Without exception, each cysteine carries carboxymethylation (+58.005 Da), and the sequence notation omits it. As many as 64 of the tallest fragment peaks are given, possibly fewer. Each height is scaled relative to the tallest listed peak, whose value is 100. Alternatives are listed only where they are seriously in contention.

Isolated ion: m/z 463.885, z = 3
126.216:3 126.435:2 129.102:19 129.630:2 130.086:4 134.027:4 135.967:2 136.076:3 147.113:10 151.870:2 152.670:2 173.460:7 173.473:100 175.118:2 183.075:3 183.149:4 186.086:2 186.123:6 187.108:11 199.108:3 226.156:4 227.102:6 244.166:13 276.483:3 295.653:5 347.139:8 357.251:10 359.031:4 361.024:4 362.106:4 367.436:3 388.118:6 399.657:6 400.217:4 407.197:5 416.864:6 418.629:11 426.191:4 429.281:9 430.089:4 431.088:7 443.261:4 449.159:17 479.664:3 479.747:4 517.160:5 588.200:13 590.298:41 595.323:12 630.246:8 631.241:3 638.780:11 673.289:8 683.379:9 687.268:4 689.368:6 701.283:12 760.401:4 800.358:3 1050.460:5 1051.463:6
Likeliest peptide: LPECEAVCGKPK
Confidence: confident
Bonds covered: 8 of 11 | Precursor neutral mass: 1388.633 Da | Residues whose order the peaks leave open: P2-E3, C4-E5, G9-K10
Peak assignments: 590.298 = y5, 129.102 = y1-H2O, 244.166 = y2, 588.200 = internal PECEA, 701.283 = b6, 638.780 = y11²⁺, 147.113 = y1, 429.281 = y4, 673.289 = a6, 630.246 = b5, 347.139 = internal CGK, 388.118 = internal PEC, 689.368 = y6, 1051.463 = y9 iso1, 295.653 = y5²⁺, 1050.460 = y9, 517.160 = internal PECE, 687.268 = internal PECEAV, 426.191 = y11³⁺, 183.149 = a2, 130.086 = y1-NH3, 760.401 = y7, 226.156 = y2-H2O, 800.358 = b7

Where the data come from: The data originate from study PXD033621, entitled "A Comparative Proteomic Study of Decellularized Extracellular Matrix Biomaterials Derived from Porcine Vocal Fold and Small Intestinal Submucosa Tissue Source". Species sampled: Sus scrofa. Sample conditions: material: vocal fold; treatment: native (not decellularized). The digest was prepared with trypsin. The data come from Orbitrap Fusion.